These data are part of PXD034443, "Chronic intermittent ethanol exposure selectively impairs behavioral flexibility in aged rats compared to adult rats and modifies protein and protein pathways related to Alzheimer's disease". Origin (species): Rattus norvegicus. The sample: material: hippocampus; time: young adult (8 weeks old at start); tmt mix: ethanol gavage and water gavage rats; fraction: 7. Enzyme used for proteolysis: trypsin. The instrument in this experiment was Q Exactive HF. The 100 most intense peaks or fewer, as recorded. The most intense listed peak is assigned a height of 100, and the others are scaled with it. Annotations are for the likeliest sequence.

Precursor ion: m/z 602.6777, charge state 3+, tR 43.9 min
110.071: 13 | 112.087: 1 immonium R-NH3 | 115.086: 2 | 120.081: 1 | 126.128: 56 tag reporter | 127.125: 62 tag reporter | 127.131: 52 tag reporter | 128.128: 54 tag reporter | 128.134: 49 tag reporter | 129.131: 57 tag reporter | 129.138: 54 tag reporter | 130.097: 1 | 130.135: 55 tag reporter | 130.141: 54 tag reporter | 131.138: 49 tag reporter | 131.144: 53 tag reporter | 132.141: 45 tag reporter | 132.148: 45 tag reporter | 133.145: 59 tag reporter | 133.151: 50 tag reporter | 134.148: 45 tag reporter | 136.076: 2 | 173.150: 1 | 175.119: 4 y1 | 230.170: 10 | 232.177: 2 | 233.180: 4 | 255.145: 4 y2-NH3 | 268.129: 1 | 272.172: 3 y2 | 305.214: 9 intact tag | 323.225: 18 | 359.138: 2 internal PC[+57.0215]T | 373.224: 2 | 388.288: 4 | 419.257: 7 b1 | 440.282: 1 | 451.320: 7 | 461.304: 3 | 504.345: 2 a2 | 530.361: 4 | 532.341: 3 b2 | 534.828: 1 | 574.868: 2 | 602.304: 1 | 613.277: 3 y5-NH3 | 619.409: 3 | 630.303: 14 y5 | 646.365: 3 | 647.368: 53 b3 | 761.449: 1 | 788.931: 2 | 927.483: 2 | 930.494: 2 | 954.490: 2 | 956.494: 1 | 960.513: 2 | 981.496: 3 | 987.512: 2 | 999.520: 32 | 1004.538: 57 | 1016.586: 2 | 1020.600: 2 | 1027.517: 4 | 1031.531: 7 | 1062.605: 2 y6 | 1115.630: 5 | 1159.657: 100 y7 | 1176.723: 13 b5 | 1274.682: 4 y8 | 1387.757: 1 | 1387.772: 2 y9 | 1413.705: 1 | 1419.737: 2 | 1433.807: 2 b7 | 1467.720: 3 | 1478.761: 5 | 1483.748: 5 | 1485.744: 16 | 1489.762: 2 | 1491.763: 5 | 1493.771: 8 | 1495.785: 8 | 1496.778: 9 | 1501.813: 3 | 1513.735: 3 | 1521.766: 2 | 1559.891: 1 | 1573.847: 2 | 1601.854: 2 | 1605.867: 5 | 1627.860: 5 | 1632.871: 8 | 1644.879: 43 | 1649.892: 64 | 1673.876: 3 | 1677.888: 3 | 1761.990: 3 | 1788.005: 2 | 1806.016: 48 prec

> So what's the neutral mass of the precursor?
Neutral mass: 1805.011 Da; formula: (m/z − 1.00728) × 3.

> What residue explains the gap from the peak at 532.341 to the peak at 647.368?
The gap comes to 115.027. The residue that fits is aspartate (D), residue mass 115.027.

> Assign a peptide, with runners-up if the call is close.
[+304.2071]-NIDPK[+304.2071]PC[+57.0215]TPR (0.99)